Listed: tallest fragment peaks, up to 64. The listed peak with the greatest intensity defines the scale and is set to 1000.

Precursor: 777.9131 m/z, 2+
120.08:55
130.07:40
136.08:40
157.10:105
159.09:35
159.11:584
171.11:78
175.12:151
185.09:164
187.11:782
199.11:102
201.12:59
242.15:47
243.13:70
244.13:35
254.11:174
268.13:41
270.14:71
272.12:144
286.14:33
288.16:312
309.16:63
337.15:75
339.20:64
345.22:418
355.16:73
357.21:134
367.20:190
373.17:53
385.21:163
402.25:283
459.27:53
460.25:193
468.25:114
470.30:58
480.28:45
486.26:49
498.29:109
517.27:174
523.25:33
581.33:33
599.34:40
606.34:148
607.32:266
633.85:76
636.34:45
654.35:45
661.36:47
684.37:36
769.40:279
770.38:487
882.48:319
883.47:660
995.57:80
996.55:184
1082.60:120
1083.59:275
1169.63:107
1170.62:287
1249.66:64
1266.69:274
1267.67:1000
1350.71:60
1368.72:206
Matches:
1) SVTPSSILYFDGIR 99%
Monoisotopic mass: 1553.8090 Da
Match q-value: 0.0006
Measured neutral mass: 1553.812 Da
Peak identities: y1+ 175.12, y3+ 345.22, y4+ 460.25, y5+ 607.32, y6+ 770.38, y7+ 883.47, y8+ 996.55, y9+ 1083.59, y10+ 1170.62, y11+ 1267.67, y12+ 1368.72, b2+ 187.11, b3+ 288.16, b4+ 385.21, y11-H2O+ 1249.66, y12-H2O+ 1350.71, b3-H2O+ 270.14, b4-H2O+ 367.20, b7-H2O+ 654.35, a2+ 159.11, a4+ 357.21, precursor-NH3++ 769.40, internal PS-CO 157.10, internal GI 171.11, internal PS 185.09, internal TP 199.11, internal VT 201.12, internal PSS-H2O 254.11, internal TPS-H2O 268.13, internal PSS 272.12, internal TPS 286.14, internal TPSS 373.17, internal PSSIL 498.29, internal PSSILY 661.36, immonium F 120.08, immonium Y 136.08

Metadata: The material is from Nicotiana benthamiana. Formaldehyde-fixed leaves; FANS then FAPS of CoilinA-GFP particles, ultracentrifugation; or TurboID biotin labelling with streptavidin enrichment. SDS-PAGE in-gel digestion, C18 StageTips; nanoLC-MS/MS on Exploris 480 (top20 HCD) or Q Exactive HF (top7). Digestion was done with trypsin. Fragment m/z values are singly charged equivalents where a charge could be assigned, and as recorded otherwise.